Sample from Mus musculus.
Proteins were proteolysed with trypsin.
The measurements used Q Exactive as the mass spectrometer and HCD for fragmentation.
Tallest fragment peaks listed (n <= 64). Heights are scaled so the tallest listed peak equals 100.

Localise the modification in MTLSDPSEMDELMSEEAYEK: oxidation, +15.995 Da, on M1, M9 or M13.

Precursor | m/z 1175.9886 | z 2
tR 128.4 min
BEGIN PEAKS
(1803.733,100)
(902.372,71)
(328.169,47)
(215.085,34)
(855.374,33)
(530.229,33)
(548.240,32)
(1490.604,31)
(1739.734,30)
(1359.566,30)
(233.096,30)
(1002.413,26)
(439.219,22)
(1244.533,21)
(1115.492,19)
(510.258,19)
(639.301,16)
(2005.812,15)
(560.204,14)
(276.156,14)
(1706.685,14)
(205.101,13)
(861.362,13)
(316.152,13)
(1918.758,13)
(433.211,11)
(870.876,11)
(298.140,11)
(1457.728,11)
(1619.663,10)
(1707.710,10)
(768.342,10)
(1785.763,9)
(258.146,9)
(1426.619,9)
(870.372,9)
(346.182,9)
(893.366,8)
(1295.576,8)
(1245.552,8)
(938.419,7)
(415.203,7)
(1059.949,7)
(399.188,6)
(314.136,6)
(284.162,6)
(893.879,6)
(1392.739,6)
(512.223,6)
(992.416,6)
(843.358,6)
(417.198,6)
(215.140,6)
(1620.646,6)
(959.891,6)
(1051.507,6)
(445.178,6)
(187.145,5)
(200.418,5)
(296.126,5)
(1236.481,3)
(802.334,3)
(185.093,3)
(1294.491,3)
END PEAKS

The modified residue is M13: MTLSDPSEMDELM(ox)SEEAYEK. The ions y8 at 1002.413, y10 at 1244.533 and y11 at 1359.566 fit M13 and not M9. The ions b5 at 548.240, y15²⁺ at 902.372 and y15 at 1803.733 fit M13 and not M1.

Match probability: 99%
Peak identities:
185.093: PS internal
187.145: TL-CO internal
205.101: a2
215.085: b2-H2O
215.140: TL internal
233.096: b2
258.146: y2-H2O
276.156: y2
296.126: PSE-H2O internal
298.140: LSD-H2O internal
314.136: PSE internal
316.152: LSD internal
328.169: b3-H2O
346.182: b3
415.203: b4-H2O
417.198: TLSD internal
433.211: b4
439.219: y3
445.178: PSEM internal
510.258: y4
530.229: b5-H2O
548.240: b5
560.204: PSEMD internal
639.301: y5
768.342: y6
843.358: b8-H2O
855.374: y7
861.362: b8
870.372: y15-CH4SO²⁺
870.876: y15-CH4SO²⁺ M+1
893.366: y15-H2O²⁺
902.372: y15²⁺
938.419: y8-CH4SO
959.891: y16²⁺
992.416: b9
1002.413: y8
1059.949: y18²⁺
1115.492: y9
1236.481: b11
1244.533: y10
1295.576: y11-CH4SO
1359.566: y11
1490.604: y12
1619.663: y13
1706.685: y14
1739.734: y15-CH4SO
1803.733: y15
1918.758: y16
2005.812: y17